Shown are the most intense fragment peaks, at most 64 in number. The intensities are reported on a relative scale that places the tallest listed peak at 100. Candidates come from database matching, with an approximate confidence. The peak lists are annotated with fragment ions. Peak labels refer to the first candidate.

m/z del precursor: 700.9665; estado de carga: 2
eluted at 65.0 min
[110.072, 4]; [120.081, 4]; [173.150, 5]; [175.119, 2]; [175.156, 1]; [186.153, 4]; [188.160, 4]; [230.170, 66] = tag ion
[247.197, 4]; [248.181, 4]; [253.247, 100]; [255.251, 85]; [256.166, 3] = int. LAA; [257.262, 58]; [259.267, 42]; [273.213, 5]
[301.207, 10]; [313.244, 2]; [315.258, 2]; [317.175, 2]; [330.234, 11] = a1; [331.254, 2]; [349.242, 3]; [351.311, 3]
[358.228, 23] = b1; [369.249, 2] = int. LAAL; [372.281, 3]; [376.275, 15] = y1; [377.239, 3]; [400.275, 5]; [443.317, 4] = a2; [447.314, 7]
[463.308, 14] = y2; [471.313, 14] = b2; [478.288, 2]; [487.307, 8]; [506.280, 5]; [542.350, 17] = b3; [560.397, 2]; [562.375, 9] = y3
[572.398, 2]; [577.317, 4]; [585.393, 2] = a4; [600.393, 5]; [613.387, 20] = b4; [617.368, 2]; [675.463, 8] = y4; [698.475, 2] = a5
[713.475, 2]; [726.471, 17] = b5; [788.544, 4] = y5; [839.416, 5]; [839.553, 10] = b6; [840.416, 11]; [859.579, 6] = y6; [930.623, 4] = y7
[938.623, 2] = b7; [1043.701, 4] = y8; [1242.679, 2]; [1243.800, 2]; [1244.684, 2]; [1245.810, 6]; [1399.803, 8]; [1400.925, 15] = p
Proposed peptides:
1) [+229.1629]-QLAALLVSK[+229.1629] 99%
Modified residues: a TMT 6/10/11-plex tag on the N-terminus and a TMT 6/10/11-plex tag on K9; Formula: C59[13C]8H119N13[15N]2O16; Monoisotopic mass: 1399.9168 Da; Precursor error: +1.2 ppm; Bonds covered: 8 of 8; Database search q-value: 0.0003; Source protein: 26S proteasome non-ATPase regulatory subunit 1 homolog (KIW84_070205, A0A9D4ZTB4); Position in protein: 64-72; Protein's organism: Pisum sativum

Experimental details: Organism: Lathyrus oleraceus subsp. oleraceus. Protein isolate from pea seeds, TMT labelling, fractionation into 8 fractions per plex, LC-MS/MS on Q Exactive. Sample conditions: material: seed protein isolate. The proteins had been digested by trypsin. Which instrument? Q Exactive.